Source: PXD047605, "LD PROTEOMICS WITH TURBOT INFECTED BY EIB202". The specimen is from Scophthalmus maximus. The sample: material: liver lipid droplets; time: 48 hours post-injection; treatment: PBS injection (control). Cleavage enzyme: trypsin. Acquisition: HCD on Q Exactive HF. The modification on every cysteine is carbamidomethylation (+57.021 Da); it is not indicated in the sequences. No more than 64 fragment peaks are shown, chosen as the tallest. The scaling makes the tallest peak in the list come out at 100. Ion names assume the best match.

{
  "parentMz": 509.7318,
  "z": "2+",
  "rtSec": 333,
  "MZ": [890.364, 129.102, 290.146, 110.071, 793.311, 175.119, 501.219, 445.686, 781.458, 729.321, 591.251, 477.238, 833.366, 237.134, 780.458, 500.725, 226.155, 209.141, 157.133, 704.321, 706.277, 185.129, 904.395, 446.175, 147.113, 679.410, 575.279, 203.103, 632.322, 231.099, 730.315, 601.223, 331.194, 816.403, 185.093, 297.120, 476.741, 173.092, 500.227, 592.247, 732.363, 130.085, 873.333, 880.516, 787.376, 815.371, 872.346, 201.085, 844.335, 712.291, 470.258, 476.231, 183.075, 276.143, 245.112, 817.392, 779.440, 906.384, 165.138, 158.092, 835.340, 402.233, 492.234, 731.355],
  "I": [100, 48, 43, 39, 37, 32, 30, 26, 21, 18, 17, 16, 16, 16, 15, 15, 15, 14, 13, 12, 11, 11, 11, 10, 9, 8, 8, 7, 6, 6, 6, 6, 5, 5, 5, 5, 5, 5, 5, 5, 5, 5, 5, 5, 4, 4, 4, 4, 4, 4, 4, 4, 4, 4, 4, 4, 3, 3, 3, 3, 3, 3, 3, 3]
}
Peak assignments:
  175.119 y1
  290.146 y2
  591.251 y4
  706.277 y5
  793.311 y6
  890.364 y7
  445.686 y7^2
  226.155 b2
  729.321 b6
  158.092 y1-NH3
  872.346 y7-H2O
  873.333 y7-NH3
  712.291 b6-NH3
  500.725 prec-H2O^2
  501.219 prec-NH3^2
  185.093 internal-PS
  601.223 internal-PSDWD
Peptide: KPSDWDDR (prob. 99%)
Chemical formula: C43H63N13O16
Calculated mass: 1017.4516 Da
Precursor error: -2.5 ppm
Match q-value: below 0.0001
Precursor neutral mass: 1017.449 Da